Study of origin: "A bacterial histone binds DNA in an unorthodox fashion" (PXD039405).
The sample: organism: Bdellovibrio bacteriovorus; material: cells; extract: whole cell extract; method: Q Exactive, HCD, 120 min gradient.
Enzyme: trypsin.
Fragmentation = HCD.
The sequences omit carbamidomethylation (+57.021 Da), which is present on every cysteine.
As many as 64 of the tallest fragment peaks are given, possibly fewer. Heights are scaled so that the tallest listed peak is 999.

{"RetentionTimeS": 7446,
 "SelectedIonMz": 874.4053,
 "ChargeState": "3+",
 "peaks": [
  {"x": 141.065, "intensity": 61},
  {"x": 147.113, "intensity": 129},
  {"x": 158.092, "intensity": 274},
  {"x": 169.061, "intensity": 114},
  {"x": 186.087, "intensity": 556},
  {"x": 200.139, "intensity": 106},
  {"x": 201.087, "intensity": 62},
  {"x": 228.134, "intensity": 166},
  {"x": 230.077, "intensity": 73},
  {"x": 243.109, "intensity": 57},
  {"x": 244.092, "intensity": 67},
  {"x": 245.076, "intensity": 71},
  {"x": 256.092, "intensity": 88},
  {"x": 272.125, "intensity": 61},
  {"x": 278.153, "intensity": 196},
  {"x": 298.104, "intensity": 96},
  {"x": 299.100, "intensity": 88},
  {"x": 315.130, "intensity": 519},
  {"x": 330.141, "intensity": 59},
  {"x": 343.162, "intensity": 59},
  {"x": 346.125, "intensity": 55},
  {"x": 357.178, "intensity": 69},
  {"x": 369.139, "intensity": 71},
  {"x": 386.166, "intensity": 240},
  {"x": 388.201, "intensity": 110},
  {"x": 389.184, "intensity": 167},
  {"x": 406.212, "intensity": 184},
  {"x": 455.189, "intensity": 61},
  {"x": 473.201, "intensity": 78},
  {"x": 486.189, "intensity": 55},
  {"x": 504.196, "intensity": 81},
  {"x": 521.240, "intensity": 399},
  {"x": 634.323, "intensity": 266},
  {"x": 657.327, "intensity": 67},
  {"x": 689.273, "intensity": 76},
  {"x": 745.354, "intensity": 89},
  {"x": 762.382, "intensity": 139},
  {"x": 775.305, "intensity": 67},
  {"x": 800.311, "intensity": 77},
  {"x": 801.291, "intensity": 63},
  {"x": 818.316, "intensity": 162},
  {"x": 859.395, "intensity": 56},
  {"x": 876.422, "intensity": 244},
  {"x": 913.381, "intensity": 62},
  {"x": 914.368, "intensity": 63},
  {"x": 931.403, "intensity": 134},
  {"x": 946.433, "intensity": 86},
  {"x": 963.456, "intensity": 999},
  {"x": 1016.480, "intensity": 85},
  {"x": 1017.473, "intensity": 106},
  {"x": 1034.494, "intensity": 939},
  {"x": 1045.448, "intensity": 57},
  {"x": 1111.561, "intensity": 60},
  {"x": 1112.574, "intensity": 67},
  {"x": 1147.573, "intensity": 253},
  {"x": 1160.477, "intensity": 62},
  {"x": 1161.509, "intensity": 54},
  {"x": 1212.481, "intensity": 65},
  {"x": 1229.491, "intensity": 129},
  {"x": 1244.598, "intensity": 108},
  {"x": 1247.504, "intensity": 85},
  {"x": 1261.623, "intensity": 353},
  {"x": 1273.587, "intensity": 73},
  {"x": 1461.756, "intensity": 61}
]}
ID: NAEASTDELNDSLNLASNQLDQMK, 0.99
Mass error: +0.7 ppm | Share of listed intensity explained: 91% | Cleavages seen: 21 of 23 | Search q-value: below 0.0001 | Protein: Uncharacterized protein (Bd0161, Q6MRC7) | Species: Bdellovibrio bacteriovorus | Measured neutral mass: 2620.194 Da | Order taken from the database: N1-A2, T6-D7
Assigned peaks:
- y1, 147.113
- a2, 158.092
- b2-NH3, 169.061
- b2, 186.087
- int(LN-CO), 200.139
- int(AE), 201.087
- int(LN), 228.134
- int(ND), 230.077
- int(NQ), 243.109
- int(DQ), 244.092
- int(DE), 245.076
- int(AEA), 272.125
- y2, 278.153
- b3-NH3, 298.104
- b3, 315.130
- int(SNQ), 330.141
- int(LND), 343.162
- int(TDE), 346.125
- int(ELN), 357.178
- b4-NH3, 369.139
- b4, 386.166
- y3-H2O, 388.201
- y3-NH3, 389.184
- y3, 406.212
- b5-H2O, 455.189
- b5, 473.201
- y4, 521.240
- y5, 634.323
- b7, 689.273
- y6-NH3, 745.354
- y6, 762.382
- b8-H2O, 800.311
- b8-NH3, 801.291
- b8, 818.316
- y7-NH3, 859.395
- y7, 876.422
- b9-H2O, 913.381
- b9-NH3, 914.368
- b9, 931.403
- y8-NH3, 946.433
- y8, 963.456
- y9-H2O, 1016.480
- y9-NH3, 1017.473
- y9, 1034.494
- b10, 1045.448
- y10, 1147.573
- b11, 1160.477
- b12-H2O, 1229.491
- y11-NH3, 1244.598
- b12, 1247.504
- y11, 1261.623